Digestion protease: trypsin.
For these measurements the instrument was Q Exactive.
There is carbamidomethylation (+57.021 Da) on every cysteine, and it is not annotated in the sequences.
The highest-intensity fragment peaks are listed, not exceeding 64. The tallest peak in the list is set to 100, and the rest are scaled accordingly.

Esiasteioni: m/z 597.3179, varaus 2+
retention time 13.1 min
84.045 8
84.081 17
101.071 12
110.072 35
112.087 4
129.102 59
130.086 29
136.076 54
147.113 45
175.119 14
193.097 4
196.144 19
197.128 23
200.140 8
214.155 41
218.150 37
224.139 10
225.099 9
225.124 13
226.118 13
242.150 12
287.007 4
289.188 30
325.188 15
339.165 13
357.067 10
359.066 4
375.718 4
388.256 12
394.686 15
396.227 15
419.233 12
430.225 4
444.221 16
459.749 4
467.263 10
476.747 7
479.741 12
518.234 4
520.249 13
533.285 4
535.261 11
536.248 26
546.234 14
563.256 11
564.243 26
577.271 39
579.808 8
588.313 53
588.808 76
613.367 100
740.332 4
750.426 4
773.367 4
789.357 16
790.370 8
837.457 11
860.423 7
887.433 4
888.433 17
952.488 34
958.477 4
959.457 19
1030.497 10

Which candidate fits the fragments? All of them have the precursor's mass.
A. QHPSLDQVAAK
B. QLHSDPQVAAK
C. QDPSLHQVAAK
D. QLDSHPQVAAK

QLDSHPQVAAK (D). Matched ions (b and y): 5 for A, 9 for B, 5 for C and 13 for D.

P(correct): 0.99
Fragment annotation: 84.05 is imm Q-NH3, 84.08 is imm K-NH3, 101.07 is a1, 110.07 is imm H, 129.10 is y1-H2O, 130.09 is y1-NH3, 147.11 is y1, 200.14 is y2-H2O, 214.16 is a2, 218.15 is y2, 224.14 is b2-H2O, 225.10 is internal SH, 225.12 is b2-NH3, 226.12 is internal PQ, 242.15 is b2, 289.19 is y3, 325.19 is internal PQV, 339.17 is b3-H2O, 375.72 is y7 2+, 388.26 is y4, 394.69 is b7-H2O 2+, 396.23 is internal PQVA, 419.23 is y8 2+, 444.22 is b8-H2O 2+, 467.26 is internal PQVAA, 476.75 is y9 2+, 479.74 is b9-H2O 2+, 533.29 is y10 2+, 563.26 is b5-H2O, 564.24 is b5-NH3, 588.31 is prec-H2O 2+, 588.81 is prec-NH3 2+, 613.37 is y6, 750.43 is y7, 789.36 is b7-NH3, 837.46 is y8, 887.43 is b8-H2O, 952.49 is y9, 958.48 is b9-H2O, 959.46 is b9-NH3, 1030.50 is b10-NH3